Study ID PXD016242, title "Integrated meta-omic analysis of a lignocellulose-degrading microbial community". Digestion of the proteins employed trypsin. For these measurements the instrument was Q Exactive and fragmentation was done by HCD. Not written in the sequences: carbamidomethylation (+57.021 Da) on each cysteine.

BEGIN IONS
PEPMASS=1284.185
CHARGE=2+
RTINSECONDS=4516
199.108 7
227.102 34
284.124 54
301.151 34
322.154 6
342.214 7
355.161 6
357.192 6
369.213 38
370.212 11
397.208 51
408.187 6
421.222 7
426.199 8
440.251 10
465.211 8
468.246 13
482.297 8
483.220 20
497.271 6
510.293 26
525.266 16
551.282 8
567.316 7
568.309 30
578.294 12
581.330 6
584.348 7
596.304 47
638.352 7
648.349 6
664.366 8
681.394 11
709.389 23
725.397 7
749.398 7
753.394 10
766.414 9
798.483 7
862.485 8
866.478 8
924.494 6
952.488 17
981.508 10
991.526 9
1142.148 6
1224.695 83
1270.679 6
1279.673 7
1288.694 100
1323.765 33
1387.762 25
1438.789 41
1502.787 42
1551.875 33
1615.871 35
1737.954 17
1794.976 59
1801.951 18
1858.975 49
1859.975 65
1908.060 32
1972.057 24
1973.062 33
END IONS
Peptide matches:
1) AGAPEGIIGWIDVPSLELTNLVM(+15.99)R - very high
Mods: oxidation on M23
Share of listed intensity explained: 81%
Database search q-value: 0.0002
Source protein: Aldehyde-alcohol dehydrogenase (Cthe_0423, A3DCI2)
Organism: Acetivibrio thermocellus
Measured neutral mass: 2566.355 Da
Ions assigned: int. PEG 284.124; y2 322.154; int. GAPE 355.161; int. IGW 357.192; int. PEGI 397.208; b5-H2O 408.187; y3 421.222; b5 426.199; b6-H2O 465.211; b6 483.220; int. PEGII 510.293; int. PEGIIG 567.316; a7 568.309; b7-H2O 578.294; y5-CH4SO 584.348; b7 596.304; y5 648.349; a8 681.394; b8 709.389; y6 749.398; b9 766.414; y7-CH4SO 798.483; y7 862.485; a10 924.494; b10 952.488; y8 991.526; y11-CH4SO 1224.695; y11-H2O 1270.679; b13 1279.673; y11 1288.694; y12-CH4SO 1323.765; y12 1387.762; y13-CH4SO 1438.789; y13 1502.787; y14-CH4SO 1551.875; y14 1615.871; y15-CH4SO 1737.954; y16-CH4SO 1794.976; y15 1801.951; y16 1858.975; y16 M+1 1859.975; y17-CH4SO 1908.060; y17 1972.057; y17 M+1 1973.062